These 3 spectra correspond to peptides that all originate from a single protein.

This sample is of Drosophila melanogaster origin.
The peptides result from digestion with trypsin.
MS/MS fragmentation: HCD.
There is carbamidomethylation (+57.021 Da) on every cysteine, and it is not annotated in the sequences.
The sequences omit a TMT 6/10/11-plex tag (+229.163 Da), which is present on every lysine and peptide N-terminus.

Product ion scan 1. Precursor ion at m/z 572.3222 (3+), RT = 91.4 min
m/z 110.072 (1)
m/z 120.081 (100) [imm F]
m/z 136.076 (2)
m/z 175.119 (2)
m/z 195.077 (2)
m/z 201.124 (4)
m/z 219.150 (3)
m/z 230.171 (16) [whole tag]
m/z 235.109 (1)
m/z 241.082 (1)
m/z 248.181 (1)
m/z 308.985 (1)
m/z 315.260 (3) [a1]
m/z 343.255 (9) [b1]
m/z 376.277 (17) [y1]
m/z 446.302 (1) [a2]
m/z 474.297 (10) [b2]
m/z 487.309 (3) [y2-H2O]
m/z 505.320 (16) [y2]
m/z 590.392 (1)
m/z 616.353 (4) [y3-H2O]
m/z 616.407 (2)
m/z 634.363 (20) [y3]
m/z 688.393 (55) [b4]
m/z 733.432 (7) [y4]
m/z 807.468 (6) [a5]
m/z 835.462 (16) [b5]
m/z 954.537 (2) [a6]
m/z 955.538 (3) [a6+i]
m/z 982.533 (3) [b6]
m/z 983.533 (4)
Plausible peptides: {"LMVDFFVEEK": "99%"}

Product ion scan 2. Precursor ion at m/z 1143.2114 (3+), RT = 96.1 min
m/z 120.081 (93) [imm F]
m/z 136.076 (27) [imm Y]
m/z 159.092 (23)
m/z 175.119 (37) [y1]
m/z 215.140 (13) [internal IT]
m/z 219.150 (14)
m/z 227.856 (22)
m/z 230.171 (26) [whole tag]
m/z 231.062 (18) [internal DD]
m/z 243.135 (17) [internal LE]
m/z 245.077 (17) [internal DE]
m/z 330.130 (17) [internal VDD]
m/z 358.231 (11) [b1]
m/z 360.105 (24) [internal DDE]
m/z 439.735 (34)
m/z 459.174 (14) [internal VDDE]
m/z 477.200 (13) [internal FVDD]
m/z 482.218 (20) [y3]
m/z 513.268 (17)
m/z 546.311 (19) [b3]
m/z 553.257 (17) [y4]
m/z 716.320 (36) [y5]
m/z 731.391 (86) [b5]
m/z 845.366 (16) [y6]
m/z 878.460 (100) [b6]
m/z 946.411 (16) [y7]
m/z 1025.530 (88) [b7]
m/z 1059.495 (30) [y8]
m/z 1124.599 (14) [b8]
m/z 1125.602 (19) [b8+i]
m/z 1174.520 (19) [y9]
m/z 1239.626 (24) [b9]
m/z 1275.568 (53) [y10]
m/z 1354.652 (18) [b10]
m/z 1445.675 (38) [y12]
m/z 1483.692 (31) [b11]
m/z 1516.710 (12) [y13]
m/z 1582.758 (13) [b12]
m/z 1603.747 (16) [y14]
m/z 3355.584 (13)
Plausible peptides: {"QSTGQFFVDDEVLESAGITDLTEYACFR": "99%"}

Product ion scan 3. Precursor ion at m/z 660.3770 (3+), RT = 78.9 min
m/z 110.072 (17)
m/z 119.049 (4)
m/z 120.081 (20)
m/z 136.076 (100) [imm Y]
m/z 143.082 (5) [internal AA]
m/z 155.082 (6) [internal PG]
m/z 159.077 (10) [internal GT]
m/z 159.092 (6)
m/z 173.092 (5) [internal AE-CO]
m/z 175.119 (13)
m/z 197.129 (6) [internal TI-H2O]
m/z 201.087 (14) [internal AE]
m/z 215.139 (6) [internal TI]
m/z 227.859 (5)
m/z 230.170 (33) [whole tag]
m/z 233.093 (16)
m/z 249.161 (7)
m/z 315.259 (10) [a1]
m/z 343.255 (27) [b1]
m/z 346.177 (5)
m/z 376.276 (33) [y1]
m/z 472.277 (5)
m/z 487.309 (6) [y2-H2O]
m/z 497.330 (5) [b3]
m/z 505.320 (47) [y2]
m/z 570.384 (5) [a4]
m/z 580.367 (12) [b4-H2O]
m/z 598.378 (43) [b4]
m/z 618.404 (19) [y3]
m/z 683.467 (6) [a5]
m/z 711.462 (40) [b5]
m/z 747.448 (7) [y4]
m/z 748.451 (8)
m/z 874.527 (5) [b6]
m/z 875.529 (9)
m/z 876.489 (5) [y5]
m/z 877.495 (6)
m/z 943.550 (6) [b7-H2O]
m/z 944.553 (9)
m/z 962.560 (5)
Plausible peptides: {"LPGTIYSAAEEIEK": "99%"}

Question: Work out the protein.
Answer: Hydroxysteroid dehydrogenase-like protein 2 (Hsdl2, Q9VB10).

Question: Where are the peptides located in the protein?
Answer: LPGTIYSAAEEIEK (49-62), QSTGQFFVDDEVLESAGITDLTEYACFR (238-265), LMVDFFVEEK (271-280).

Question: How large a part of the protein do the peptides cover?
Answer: 52 of 412 residues (13%).